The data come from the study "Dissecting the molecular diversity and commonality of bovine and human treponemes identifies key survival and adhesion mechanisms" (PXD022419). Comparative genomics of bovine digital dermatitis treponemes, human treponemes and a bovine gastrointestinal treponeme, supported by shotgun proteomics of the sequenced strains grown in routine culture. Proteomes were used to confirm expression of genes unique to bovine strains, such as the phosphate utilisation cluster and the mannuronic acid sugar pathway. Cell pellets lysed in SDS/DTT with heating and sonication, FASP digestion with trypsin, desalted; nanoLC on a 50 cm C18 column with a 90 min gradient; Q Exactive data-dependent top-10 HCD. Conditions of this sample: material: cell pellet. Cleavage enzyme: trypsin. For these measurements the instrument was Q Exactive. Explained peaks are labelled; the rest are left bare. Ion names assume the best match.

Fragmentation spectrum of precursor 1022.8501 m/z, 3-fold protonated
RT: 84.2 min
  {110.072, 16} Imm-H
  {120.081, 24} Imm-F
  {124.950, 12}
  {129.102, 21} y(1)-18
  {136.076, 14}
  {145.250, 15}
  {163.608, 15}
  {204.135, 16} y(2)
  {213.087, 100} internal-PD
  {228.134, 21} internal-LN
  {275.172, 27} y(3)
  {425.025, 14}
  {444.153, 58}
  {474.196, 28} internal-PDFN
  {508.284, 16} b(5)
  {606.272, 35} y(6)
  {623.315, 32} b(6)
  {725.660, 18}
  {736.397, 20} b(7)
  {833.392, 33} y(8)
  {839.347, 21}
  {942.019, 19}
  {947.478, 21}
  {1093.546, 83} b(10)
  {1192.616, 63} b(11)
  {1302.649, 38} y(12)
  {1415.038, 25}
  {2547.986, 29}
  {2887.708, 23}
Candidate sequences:
1) ASLVHDLIEDVPDFNVNELLNIDSEAGK, 90%
Modifications: none; Chemical formula: C134H212N34O48; Mass error: +3.0 ppm; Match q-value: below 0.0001; Neutral mass: 3065.528 Da; Residues whose order the peaks leave open: A1-H5, I8-D10, P12-V16, N17-L20, N21-I22, D23-E25, G27-K28